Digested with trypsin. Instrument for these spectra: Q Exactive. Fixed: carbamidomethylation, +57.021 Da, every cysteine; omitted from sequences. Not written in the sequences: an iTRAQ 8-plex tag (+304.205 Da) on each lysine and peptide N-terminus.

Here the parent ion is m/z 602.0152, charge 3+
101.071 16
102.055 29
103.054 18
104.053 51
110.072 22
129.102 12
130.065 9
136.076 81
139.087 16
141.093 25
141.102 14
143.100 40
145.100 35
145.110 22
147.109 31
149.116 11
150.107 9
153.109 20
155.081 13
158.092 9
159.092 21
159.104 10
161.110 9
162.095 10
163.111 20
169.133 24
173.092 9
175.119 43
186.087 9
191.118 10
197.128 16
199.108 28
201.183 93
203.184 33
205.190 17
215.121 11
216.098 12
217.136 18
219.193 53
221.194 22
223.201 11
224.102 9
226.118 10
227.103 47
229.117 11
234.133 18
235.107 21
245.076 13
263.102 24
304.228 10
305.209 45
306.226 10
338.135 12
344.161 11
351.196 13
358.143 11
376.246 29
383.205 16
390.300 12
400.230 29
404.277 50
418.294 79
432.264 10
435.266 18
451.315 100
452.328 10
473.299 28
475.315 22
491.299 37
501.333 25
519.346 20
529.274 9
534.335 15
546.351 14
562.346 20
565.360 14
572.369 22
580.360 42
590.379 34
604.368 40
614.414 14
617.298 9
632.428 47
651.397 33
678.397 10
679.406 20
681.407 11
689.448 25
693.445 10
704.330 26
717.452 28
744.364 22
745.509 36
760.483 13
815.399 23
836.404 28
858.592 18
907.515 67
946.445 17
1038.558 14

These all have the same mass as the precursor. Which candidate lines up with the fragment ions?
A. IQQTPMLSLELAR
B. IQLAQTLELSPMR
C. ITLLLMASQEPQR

Candidate C. b and y ions matched: 3 for A, 3 for B and 11 for C.

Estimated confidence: 0.99
Labelled peaks:
m/z 101.071: Q immonium
m/z 102.055: E immonium
m/z 104.053: M immonium
m/z 158.092: y1-NH3
m/z 175.119: y1
m/z 383.205: y3-NH3
m/z 390.300: a1
m/z 400.230: y3
m/z 418.294: b1
m/z 501.333: b2-H2O
m/z 519.346: b2
m/z 529.274: y4
m/z 614.414: b3-H2O
m/z 632.428: b3
m/z 744.364: y6
m/z 745.509: b4
m/z 815.399: y7
m/z 858.592: b5
m/z 946.445: y8